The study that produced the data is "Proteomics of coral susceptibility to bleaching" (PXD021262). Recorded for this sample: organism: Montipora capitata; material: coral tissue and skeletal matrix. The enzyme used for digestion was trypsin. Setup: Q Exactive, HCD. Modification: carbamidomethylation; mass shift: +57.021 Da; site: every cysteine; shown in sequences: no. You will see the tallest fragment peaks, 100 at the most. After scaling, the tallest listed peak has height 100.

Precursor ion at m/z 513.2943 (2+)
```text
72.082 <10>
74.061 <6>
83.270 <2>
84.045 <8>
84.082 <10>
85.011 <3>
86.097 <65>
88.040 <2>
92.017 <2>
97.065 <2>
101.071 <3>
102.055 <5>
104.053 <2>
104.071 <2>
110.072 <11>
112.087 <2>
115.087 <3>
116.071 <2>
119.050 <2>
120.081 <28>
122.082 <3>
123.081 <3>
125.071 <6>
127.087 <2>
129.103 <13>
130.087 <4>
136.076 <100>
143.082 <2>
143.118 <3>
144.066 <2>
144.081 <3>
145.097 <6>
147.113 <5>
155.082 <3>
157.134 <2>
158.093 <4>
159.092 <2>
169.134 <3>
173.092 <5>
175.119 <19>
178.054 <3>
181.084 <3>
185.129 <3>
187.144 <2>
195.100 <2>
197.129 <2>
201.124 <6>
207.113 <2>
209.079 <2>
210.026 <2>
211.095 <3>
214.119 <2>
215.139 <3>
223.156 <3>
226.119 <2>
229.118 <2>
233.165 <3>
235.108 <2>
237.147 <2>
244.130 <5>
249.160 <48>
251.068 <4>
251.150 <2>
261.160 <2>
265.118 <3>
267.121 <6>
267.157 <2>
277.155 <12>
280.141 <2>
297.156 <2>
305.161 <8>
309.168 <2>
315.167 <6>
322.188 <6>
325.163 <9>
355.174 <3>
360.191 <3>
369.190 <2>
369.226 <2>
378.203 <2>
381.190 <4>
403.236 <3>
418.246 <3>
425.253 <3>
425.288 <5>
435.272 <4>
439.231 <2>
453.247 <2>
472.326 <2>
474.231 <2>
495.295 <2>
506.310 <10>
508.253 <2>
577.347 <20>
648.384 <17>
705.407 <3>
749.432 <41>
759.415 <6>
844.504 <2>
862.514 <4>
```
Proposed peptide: YLTAAALFR (99%)
Chemical formula: C49H76N12O12 | Calculated monoisotopic mass: 1024.5706 Da | Precursor mass error: +3.4 ppm | Precursor neutral mass: 1024.574 Da | Order not shown by the fragments: none
Peak labels: 175.119 = y1 +R, 322.188 = y2 +F, 435.272 = y3 +L, 506.310 = y4 +A, 577.347 = y5 +A, 648.384 = y6 +A, 749.432 = y7 +T, 862.514 = y8 +L, 277.155 = b2 +YL, 378.203 = b3 +T, 158.093 = y1-NH3, 305.161 = y2-NH3, 418.246 = y3-NH3, 844.504 = y8-H2O, 360.191 = b3-H2O, 249.160 = a2, 115.087 = internal-AA-CO, 143.082 = internal-AA, 145.097 = internal-TA-CO, 155.082 = internal-TA-H2O, 157.134 = internal-AL-CO, 173.092 = internal-TA, 185.129 = internal-AL, 187.144 = internal-LT-CO, 197.129 = internal-LT-H2O, 214.119 = internal-AAA, 215.139 = internal-LT, 226.119 = internal-TAA-H2O, 233.165 = internal-LF-CO, 244.130 = internal-TAA, 261.160 = internal-LF, 315.167 = internal-TAAA, 403.236 = internal-AALF, 74.061 = immonium T, 86.097 = immonium L/I, 112.087 = immonium R-NH3, 120.081 = immonium F, 136.076 = immonium Y